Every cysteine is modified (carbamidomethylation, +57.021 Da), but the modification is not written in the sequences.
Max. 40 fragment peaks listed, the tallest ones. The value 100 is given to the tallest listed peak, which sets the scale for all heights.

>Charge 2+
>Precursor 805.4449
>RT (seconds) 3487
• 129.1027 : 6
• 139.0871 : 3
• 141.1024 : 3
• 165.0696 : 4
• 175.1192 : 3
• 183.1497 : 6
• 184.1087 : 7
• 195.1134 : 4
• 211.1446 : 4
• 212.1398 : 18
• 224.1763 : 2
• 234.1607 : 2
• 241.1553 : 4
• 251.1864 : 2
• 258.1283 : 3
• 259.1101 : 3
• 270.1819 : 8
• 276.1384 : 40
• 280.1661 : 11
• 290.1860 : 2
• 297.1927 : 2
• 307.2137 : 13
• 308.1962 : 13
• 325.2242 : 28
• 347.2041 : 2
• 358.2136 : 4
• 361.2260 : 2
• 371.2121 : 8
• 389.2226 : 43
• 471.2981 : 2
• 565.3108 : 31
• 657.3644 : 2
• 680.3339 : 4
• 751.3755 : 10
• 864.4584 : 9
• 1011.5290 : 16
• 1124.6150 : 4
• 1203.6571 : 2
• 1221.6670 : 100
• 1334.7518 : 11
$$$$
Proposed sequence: M[Oxidation]KLPIFIADAFTAR (near certain)
PTMs: oxidation on M1
Chemical formula: C75H120N18O19S
Theoretical neutral mass: 1608.8698 Da
Matched intensity: 81%
Neutral mass: 1608.875 Da
Residues whose order the peaks leave open: M1-K2, A10-F11, T12-A13
What each peak is:
175.1192 y1+
183.1497 int LP-CO
211.1446 int LP
212.1398 b2-CH4SO+
258.1283 b2-H2O+
259.1101 b2-NH3+
276.1384 b2+
325.2242 b3-CH4SO+
347.2041 y3+
358.2136 int PIF
361.2260 a3+
371.2121 b3-H2O+
389.2226 b3+
471.2981 int LPIF
565.3108 y5+
657.3644 int PIFIAD
680.3339 y6+
751.3755 y7+
864.4584 y8+
1011.5290 y9+
1124.6150 y10+
1203.6571 y11-H2O+
1221.6670 y11+
1334.7518 y12+

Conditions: Organism(s): Homo sapiens. The proteins had been digested by trypsin. The peptide ions were fragmented by HCD.